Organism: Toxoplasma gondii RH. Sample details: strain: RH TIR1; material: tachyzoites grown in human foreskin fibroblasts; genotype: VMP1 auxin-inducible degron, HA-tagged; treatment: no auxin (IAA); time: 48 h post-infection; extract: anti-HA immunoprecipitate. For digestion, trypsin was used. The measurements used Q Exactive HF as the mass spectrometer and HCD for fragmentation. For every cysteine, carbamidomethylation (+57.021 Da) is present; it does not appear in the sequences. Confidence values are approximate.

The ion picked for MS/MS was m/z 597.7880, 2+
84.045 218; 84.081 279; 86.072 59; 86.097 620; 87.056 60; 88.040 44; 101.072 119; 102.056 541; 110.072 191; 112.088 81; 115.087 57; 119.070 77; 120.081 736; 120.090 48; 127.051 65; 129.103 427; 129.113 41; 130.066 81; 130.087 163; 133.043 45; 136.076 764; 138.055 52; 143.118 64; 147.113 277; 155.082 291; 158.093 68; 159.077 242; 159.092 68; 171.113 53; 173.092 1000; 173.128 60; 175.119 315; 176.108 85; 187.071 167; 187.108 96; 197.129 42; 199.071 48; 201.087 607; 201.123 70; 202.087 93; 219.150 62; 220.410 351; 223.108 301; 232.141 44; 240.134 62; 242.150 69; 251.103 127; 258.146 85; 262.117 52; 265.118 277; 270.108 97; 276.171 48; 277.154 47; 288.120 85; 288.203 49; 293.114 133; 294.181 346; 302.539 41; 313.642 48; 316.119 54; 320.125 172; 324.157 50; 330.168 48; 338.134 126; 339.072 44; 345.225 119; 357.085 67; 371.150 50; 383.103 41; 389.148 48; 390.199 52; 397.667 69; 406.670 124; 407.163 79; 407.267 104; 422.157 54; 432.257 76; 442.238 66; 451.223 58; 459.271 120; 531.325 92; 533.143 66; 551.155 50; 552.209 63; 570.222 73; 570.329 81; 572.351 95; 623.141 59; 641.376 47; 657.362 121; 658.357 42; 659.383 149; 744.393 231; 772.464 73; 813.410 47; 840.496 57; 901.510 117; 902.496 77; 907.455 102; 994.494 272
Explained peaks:
- 147.113: y(1)
- 294.181: y(2)
- 407.267: y(3)
- 570.329: y(4)
- 657.362: y(5)
- 744.393: y(6)
- 907.455: y(7)
- 994.494: y(8)
- 201.087: b(2)
- 288.120: b(3)
- 129.103: y(1)-H2O
- 130.087: y(1)-NH3
- 276.171: y(2)-H2O
- 277.154: y(2)-NH3
- 270.108: b(3)-H2O
- 173.092: a(2)
- 320.125: internal SYS-H2O
- 338.134: internal SYS
- 451.223: internal SSYI
- 84.045: immonium E-H2O
- 84.081: immonium K-NH3
- 86.097: immonium L/I
- 102.056: immonium E
- 120.081: immonium F
- 136.076: immonium Y
Sequence: AESYSSYIFK
Chance of being right: 99%
Elemental formula: C56H79N11O18 | Monoisotopic mass: 1193.5605 Da | Precursor mass error: +0.8 ppm | Bonds covered: 8 of 9 | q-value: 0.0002 | Neutral mass: 1193.561 Da | Order not fixed by the main ion series: A1-E2